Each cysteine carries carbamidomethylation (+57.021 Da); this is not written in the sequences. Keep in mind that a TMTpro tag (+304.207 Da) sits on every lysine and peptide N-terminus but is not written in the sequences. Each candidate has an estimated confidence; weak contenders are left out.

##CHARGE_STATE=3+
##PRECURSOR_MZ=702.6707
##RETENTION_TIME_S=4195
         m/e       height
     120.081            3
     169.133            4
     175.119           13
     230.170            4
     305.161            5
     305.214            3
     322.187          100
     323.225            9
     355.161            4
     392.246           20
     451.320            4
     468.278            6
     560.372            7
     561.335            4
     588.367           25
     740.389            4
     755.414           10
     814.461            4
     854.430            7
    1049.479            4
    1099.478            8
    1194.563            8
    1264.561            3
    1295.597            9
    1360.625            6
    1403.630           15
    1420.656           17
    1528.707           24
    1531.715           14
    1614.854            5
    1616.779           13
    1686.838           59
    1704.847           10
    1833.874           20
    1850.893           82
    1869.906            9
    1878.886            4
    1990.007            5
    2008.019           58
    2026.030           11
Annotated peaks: {"120.081": "F immonium", "175.119": "y1", "305.161": "y2-NH3", "305.214": "intact tag", "322.187": "y2", "355.161": "internal PEQ", "392.246": "b1", "560.372": "a3", "588.367": "b3", "814.461": "b5", "1194.563": "y9-H3PO4", "1420.656": "y11-H3PO4", "1616.779": "y13-H3PO4", "1686.838": "b12-H3PO4"}
ID: SPVPEQFQS(ph)REDFR
Reliability: 0.90
Modifications: phosphorylation on S9 | Formula: C83[13C]7H138N23[15N]2O31P | Calculated monoisotopic mass: 2104.9904 Da | Mass error: -0.0 ppm | Intensity explained: 45% | Bonds covered: 5 of 13 | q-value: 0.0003 | Measured neutral mass: 2104.990 Da

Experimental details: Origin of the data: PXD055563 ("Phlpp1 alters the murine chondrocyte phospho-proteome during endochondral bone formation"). Taxon: Mus musculus. The protein sample was treated with trypsin for digestion. Acquisition was done on Orbitrap Fusion Lumos.